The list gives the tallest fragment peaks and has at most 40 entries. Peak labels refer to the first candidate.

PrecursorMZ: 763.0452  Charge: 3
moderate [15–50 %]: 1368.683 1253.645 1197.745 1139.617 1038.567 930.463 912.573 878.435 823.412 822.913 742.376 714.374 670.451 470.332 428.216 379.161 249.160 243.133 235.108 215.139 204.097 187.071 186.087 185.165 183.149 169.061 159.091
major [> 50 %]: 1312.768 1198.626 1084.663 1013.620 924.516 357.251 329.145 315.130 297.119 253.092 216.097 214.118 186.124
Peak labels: 169.061 -> b_2-H2O; 187.071 -> b_2; 297.119 -> b_3-H2O; 315.130 -> b_3; 379.161 -> int(SQY); 428.216 -> b_4; 714.374 -> y_6; 822.913 -> y_14^2+; 823.412 -> y_14^2+ isotope; 878.435 -> y_15-NH3^2+; 924.516 -> y_8; 930.463 -> y_16^2+; 1038.567 -> y_9; 1139.617 -> y_10; 1253.645 -> y_11; 1368.683 -> y_12
Possible peptides:
1) [Formyl]-TGQLSQYLDNTNPLSELTHK (0.90)
Mods: formylation on the N-terminus | Cleavages seen: 10 of 19 | From protein: DNA-directed RNA polymerase subunit beta (rpoB, O67762) | Location: 590-609 | Taxon: Aquifex aeolicus | Observed mass: 2286.114 Da | Order not fixed by the main ion series: T1-G2, S5-Q6, Y7-L8, P13-L14, S15-K20

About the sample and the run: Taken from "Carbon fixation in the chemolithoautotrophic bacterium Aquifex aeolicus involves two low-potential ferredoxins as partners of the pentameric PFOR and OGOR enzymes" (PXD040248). The sample derives from Aquifex aeolicus. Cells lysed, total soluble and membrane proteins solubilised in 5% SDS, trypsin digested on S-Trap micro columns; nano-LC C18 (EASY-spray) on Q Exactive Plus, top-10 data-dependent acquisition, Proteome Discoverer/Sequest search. The sample: strain: VF5; material: cells; medium: SME mineral medium with thiosulfate under H2/CO2; time: late exponential phase; extract: total protein extract (5% SDS), S-Trap digestion. The digestion used trypsin. Dissociation method: HCD.